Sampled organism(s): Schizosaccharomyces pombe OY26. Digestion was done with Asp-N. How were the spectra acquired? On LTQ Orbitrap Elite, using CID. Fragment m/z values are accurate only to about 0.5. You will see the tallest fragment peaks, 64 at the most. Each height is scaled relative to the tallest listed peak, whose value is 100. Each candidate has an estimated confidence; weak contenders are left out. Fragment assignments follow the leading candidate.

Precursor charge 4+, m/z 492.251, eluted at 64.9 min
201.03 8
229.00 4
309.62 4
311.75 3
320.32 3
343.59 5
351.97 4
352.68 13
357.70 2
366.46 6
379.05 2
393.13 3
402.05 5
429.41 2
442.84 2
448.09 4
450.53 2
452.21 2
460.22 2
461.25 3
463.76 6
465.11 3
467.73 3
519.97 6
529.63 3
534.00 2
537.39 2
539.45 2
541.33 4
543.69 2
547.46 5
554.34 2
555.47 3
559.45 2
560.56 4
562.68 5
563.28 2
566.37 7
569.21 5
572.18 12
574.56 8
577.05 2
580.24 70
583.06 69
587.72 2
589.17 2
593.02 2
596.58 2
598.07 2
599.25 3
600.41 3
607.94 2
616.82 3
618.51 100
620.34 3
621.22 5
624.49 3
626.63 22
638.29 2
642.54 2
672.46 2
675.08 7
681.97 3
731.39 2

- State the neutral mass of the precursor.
  Taking the proton mass 1.00728 off the m/z and then multiplying by 4 gives 1964.975 Da.

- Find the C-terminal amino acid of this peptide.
  The residue is alanine (A).

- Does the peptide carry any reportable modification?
  Yes: oxidation on M5.

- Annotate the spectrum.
  583.06,y10++
618.51,y11++
580.24,y15+++
731.39,b6
572.18,b15+++
626.63,b16+++

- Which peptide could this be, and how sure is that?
  DLKNM[Oxidation]IAAAREAREQYA (prob. 0.99)

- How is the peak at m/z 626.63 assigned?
  m/z 626.63 is b16+++: the first 16 residues (DLKNMIAAAREAREQY), charge 3+.

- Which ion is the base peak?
  The ion at m/z 618.51 is y11++, corresponding to the last 11 residues (AAAREAREQYA), charge 2+.

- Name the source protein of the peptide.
  Probable 5-methyltetrahydropteroyltriglutamate--homocysteine methyltransferase (met26, Q9UT19), residues 748 to 764.

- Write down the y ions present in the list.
  y10, y11 and y15.